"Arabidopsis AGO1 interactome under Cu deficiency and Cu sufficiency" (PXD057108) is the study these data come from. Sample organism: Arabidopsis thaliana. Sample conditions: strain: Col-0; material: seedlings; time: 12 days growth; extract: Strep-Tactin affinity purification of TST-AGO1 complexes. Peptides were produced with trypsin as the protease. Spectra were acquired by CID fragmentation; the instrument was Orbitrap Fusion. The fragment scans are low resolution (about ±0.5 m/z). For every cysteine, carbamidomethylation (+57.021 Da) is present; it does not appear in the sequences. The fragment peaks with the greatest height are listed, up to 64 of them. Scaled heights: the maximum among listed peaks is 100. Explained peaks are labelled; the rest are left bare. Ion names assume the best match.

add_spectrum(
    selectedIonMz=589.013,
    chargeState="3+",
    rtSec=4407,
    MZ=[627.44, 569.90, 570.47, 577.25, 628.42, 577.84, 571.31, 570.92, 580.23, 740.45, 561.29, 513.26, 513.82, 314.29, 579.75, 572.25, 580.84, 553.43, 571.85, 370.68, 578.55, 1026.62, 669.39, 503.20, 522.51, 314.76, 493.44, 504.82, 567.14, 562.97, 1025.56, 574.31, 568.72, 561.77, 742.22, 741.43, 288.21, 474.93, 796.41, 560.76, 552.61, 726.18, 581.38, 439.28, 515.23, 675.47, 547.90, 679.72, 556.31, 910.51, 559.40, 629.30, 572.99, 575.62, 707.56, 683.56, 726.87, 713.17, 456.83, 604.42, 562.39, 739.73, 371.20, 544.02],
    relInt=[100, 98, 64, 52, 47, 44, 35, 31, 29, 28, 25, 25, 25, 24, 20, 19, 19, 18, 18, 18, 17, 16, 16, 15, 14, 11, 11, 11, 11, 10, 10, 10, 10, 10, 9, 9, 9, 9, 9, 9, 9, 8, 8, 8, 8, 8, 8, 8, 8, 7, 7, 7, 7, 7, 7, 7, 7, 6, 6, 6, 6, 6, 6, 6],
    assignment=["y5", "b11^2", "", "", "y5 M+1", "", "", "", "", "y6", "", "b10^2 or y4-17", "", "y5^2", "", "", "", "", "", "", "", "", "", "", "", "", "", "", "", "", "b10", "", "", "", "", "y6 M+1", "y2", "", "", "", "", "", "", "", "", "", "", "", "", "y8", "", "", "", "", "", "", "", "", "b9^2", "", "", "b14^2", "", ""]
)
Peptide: QIIDLGNTGLLPLEIR
Conf.: very likely
Theoretical neutral mass: 1764.0145 Da
Cleavages seen: 5 of 15
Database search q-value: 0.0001
Stretches of unproven order: Q1-T8, P12-E14, I15-R16